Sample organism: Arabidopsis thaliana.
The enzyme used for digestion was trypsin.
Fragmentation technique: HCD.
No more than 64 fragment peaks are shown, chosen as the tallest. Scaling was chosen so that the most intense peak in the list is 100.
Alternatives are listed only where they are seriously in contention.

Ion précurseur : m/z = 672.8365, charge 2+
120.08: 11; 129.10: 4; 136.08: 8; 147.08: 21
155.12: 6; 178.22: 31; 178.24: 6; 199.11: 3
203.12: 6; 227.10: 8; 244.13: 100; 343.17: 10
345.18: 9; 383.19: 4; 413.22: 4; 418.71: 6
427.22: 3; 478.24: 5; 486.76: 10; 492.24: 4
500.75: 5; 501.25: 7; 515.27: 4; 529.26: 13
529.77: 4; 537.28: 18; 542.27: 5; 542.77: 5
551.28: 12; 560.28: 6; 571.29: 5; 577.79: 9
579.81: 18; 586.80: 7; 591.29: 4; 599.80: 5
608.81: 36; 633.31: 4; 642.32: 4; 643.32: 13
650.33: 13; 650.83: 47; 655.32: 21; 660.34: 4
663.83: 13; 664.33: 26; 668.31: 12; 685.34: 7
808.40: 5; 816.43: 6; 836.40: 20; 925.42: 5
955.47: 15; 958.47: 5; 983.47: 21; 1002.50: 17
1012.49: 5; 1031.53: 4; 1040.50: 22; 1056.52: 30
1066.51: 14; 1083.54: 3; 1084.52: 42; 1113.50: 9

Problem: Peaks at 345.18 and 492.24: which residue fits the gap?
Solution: They sit 147.06 apart, and that matches phenylalanine (F) (residue mass 147.07).

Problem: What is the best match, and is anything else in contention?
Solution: GERGERPAFTPQ
Confidence: firm, 99%
Alternatives: n/a

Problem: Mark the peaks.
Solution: 120.08 -> Imm-F, 147.08 -> y1, 199.11 -> TP internal, 227.10 -> y2-NH3, 244.13 -> y2, 343.17 -> b3, 345.18 -> y3, 383.19 -> b7-NH3++, 418.71 -> b8-NH3++, 427.22 -> b8++, 492.24 -> y4, 500.75 -> b9++, 542.27 -> b10-H2O++, 542.77 -> b10-NH3++, 551.28 -> b10++, 571.29 -> y10-NH3++, 579.81 -> y10++, 591.29 -> b11-NH3++, 599.80 -> b11++, 642.32 -> y6-H2O, 643.32 -> y6-NH3, 660.34 -> y6, 663.83 -> parent-H2O++, 664.33 -> parent-NH3++, 668.31 -> b6-NH3, 685.34 -> b6, 816.43 -> y7, 836.40 -> b8-NH3, 983.47 -> b9-NH3, 1002.50 -> y9, 1083.54 -> b10-H2O, 1084.52 -> b10-NH3

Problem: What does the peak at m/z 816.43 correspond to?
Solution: The m/z 816.43 peak is y7, meaning the last 7 residues (RPAFTPQ), charge 1+.